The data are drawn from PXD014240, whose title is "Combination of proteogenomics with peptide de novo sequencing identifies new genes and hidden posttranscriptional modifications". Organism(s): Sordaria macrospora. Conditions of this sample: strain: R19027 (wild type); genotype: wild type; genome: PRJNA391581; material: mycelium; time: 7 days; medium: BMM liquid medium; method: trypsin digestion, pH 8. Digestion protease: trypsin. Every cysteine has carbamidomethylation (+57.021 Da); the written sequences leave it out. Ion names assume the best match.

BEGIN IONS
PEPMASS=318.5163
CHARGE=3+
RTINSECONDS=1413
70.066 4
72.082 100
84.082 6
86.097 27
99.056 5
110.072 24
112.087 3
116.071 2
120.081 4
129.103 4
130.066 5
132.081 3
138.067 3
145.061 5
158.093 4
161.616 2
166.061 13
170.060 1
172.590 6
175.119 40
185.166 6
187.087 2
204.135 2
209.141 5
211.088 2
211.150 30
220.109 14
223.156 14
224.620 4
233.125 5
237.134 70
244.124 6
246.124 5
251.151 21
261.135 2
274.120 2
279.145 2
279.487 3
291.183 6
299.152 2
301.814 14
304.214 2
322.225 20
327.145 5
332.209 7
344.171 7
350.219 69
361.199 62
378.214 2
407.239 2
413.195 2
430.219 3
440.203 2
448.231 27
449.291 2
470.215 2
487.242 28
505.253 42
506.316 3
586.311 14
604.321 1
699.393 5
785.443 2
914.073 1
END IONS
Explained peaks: 175.119 is y1 | 361.199 is y2 | 448.231 is y3 | 224.620 is y3 2+ | 505.253 is y4 | 604.321 is y5 | 237.134 is b2 | 350.219 is b3 | 449.291 is b4 | 158.093 is y1-NH3 | 344.171 is y2-NH3 | 172.590 is y2-NH3 2+ | 430.219 is y3-H2O | 487.242 is y4-H2O | 244.124 is y4-H2O 2+ | 586.311 is y5-H2O | 699.393 is y6-H2O | 332.209 is b3-H2O | 209.141 is a2 | 322.225 is a3 | 145.061 is int GS | 223.156 is int HL-CO | 246.124 is int SW-CO | 251.151 is int HL | 274.120 is int SW | 407.239 is int HLVG | 72.082 is immonium V | 86.097 is immonium L/I | 110.072 is immonium H | 112.087 is immonium R-NH3
Sequence: VHLVGSWR
Confidence: very high, 99%
PTMs: none
Share of listed intensity explained: 80%
Backbone bonds with an ion: 6 of 7
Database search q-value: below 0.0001
Protein: NIPSNAP domain-containing protein (SMACR_09107, A0A8S8ZKG7)
Residues: 156-163
Taxon: Sordaria macrospora
Measured neutral mass: 952.527 Da